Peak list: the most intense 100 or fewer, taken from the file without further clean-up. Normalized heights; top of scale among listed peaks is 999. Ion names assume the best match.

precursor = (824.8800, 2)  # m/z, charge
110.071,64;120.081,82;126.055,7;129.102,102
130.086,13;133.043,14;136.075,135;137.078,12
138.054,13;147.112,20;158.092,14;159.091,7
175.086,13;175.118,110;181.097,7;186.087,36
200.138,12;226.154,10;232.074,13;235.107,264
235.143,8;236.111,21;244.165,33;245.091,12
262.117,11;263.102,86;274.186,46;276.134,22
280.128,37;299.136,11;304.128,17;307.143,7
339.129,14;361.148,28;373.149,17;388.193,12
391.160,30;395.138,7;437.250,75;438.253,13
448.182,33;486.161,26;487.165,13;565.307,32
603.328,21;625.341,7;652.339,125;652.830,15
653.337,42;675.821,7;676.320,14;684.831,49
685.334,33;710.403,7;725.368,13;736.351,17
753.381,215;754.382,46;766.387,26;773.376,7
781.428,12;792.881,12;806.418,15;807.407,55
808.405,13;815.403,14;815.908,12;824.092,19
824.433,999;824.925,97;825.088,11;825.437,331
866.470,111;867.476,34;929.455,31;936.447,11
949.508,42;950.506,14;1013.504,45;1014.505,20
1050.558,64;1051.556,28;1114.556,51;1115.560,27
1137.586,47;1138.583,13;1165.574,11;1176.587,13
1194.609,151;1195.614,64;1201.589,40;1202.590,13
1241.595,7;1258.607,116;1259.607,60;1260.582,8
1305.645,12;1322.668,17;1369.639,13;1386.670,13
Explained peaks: 175.118 y1, 274.186 y2, 437.250 y3, 565.307 y4, 652.339 y5, 753.381 y6, 866.470 y7, 1013.504 y8, 1114.556 y9, 1201.589 y10, 1258.607 y11, 1386.670 y12, 263.102 b2, 391.160 b3, 448.182 b4, 158.092 y1-NH3, 949.508 y8-CH4SO, 1050.558 y9-CH4SO, 1137.586 y10-CH4SO, 1194.609 y11-CH4SO, 1322.668 y12-CH4SO, 1369.639 y12-NH3, 684.831 y12-H2O 2+, 245.091 b2-H2O, 373.149 b3-H2O, 235.107 a2, 792.881 prec-CH4SO 2+, 186.087 internal-QG, 276.134 internal-FQ, 120.081 immonium F, 136.075 immonium Y, 137.078 immonium Y isotope, 236.111 a2 isotope, 438.253 y3 isotope, 653.337 y5 isotope, 685.334 y12-H2O 2+ isotope, 754.382 y6 isotope, 867.476 y7 isotope, 950.506 y8-CH4SO isotope, 1014.505 y8 isotope, 1051.556 y9-CH4SO isotope, 1115.560 y9 isotope, 1138.583 y10-CH4SO isotope, 1195.614 y11-CH4SO isotope, 1202.590 y10 isotope, 1259.607 y11 isotope
Sequence: DFQGSTM[Oxidation]LTSQYVR
Estimated confidence: 90%
Modified residues: oxidation on M7
Molecular formula: C70H109N19O25S
Calculated mass: 1647.7563 Da
Mass error: -6.6 ppm
Measured neutral mass: 1647.745 Da
Residues the ladder does not order: D1-F2

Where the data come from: The sample is from Homo sapiens. Recorded for this sample: material: urine; clinical group: healthy; extract: protein fraction (ultrafiltration retentate, digested); fraction: fraction 7-9; method: LC-MS/MS, Q Exactive. Frag. method: HCD.